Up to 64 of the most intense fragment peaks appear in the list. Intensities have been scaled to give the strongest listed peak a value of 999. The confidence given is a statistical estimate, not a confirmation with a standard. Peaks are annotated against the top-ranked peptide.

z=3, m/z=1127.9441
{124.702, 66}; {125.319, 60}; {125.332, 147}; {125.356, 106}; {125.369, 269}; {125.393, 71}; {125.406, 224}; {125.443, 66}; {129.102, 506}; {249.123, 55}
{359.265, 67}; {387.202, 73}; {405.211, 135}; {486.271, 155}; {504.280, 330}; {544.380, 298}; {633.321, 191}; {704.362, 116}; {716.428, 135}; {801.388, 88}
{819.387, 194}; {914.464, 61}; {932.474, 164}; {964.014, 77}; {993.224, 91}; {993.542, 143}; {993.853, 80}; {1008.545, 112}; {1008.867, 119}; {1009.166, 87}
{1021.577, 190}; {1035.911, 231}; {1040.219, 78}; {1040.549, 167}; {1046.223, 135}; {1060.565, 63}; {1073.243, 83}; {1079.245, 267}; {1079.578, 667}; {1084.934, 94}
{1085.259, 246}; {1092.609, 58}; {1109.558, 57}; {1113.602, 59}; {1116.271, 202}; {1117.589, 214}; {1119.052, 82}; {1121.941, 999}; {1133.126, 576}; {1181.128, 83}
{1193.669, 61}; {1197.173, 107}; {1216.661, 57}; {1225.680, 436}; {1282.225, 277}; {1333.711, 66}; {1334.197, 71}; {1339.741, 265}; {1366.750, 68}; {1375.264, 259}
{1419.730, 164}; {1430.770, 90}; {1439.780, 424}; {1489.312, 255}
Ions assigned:
129.102: y1-H2O
249.123: a2
359.265: y3
387.202: b3-H2O
405.211: b3
486.271: b4-H2O
504.280: b4
544.380: y5
633.321: b5
704.362: b6
716.428: y7
801.388: b7-H2O
819.387: b7
914.464: b8-H2O
932.474: b8
964.014: y18(2+)
1021.577: y10
1035.911: y29(3+)
1084.934: y30(3+)
1085.259: y30(3+) 13C
1092.609: y11
1117.589: b10
1121.941: p-H2O(3+)
1133.126: y21(2+)
1181.128: b21(2+)
1193.669: y12
1197.173: y22(2+)
1216.661: y23-H2O(2+)
1225.680: y23(2+)
1282.225: y24(2+)
1333.711: b24(2+)
1339.741: y25(2+)
1366.750: y26-NH3(2+)
1375.264: y26(2+)
1419.730: b26(2+)
1430.770: y27-H2O(2+)
1439.780: y27(2+)
1489.312: y28(2+)
Best match: EFKVEADIGKPQIAYRETITAPAHGDGKLVK
Estimated confidence: confident, 99%
Molecular formula: C152H245N41O46
Calculated mass: 3380.8092 Da
Bonds covered: 17 of 30
Taxon: Akkermansia muciniphila
Observed mass: 3380.810 Da
Stretches of unproven order: P11-I13, A14-I19, P22-H24, G25-D26, G27-K28, L29-K31

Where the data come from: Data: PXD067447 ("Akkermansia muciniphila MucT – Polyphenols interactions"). This one is from Akkermansia muciniphila ATCC BAA-835. Enzyme: trypsin. MS/MS on Orbitrap Exploris 480, fragmentation by HCD.